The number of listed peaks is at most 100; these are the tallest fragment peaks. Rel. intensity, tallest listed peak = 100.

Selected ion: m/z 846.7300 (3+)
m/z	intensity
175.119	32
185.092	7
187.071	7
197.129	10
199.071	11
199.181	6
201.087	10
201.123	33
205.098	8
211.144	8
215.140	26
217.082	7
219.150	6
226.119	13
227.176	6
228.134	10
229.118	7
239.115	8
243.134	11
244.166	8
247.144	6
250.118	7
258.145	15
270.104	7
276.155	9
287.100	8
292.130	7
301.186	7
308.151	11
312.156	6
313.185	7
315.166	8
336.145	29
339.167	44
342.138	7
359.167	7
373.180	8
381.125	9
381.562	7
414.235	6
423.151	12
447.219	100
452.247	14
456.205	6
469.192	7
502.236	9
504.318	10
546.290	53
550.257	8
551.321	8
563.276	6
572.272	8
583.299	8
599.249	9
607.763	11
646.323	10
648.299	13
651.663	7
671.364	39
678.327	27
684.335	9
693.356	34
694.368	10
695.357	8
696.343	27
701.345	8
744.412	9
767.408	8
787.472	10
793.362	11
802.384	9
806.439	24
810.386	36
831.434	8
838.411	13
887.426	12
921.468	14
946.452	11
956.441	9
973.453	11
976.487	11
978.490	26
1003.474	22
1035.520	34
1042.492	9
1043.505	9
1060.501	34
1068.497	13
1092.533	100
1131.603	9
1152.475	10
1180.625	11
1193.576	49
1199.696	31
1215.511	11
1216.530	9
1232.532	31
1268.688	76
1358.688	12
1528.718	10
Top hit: N(deam)SRHTVNYGSDLTGGGDLFVGNEK [more likely than not, 75%] / NSR(cit)HTVNYGSDLTGGGDLFVGNEK [less likely, 15%] / NSRHTVN(deam)YGSDLTGGGDLFVGNEK [less likely, 5%]
Localization is not certain.
Protein: Keratin, type I cytoskeletal 20 (KRT20, P35900); Residues: 48-71; Organism: Homo sapiens
Marked peaks for the leading candidate:
- internal-LT-H2O, 197.129
- internal-TV, 201.123
- internal-LT, 215.140
- internal-FV-CO, 219.150
- internal-DL, 229.118
- internal-HT, 239.115
- internal-FV, 247.144
- y2-H2O, 258.145
- y2, 276.155
- internal-GGGD, 287.100
- internal-TVN, 315.166
- b3-NH3, 342.138
- b3, 359.167
- internal-YGSD, 423.151
- y4, 447.219
- y5, 546.290
- b11-H2O^2+, 607.763
- b6-H2O, 678.327
- y6, 693.356
- b6, 696.343
- b7-NH3, 793.362
- y7, 806.439
- b7, 810.386
- y8, 921.468
- b8, 973.453
- y9, 978.490
- y10, 1035.520
- y11, 1092.533
- y12, 1193.576
- b11-NH3, 1215.511
- b11, 1232.532

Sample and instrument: The biological material was derived from Homo sapiens. Experimental condition: material: colon mucosa biopsy (sigmoid); clinical group: healthy control; method: nanoLC C18, Q Exactive Plus, positive DDA, label-free. Precursors were fragmented using HCD.